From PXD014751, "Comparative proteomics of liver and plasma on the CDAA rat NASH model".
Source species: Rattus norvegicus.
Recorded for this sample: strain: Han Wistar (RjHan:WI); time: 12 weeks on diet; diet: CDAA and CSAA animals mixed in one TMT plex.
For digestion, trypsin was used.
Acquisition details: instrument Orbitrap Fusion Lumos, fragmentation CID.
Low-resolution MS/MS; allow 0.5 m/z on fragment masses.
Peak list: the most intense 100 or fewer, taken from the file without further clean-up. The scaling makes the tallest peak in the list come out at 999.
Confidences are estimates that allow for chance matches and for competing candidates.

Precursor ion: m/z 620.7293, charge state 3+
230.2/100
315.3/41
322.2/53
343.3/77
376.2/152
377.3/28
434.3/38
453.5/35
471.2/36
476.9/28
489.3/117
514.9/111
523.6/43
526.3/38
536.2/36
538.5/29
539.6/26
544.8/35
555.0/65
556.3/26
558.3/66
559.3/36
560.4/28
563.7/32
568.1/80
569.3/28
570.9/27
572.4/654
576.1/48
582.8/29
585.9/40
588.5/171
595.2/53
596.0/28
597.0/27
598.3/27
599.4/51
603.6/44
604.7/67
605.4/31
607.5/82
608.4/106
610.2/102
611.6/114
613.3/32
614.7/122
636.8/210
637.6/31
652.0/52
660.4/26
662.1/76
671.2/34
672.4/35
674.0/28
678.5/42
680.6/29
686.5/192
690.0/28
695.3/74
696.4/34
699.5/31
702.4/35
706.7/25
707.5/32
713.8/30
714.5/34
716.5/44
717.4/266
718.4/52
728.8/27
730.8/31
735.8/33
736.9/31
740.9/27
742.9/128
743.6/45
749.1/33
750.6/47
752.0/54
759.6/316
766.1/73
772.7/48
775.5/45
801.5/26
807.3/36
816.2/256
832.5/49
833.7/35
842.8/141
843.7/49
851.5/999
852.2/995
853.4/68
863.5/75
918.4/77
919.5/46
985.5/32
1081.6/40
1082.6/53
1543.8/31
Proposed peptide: [TMT6plex]-LGASLK[TMT6plex]DEVLK[TMT6plex] [0.99]
Modified residues: a TMT 6/10/11-plex tag on the N-terminus, a TMT 6/10/11-plex tag on K6 and a TMT 6/10/11-plex tag on K11 | Calculated mass: 1859.1700 Da | Precursor mass error: -2.1 ppm | Intensity explained: 33% | Precursor neutral mass: 1859.166 Da | Cleavage: one end was not made by the enzyme | Order not shown by the fragments: G2-S4, L5-K6
Interpreted peaks:
315.3  a1
343.3  b1
376.2  y1
377.3  y1 M+1
489.3  y2
514.9  b6++
558.3  b4
572.4  b7++
588.5  y3
614.7  precursor-H2O+++
636.8  b8++
652.0  y7++
686.5  b9++ or y8-H2O++
699.5  y4-H2O
717.4  y4
718.4  y4 M+1
742.9  b10++
759.6  y10++
832.5  y5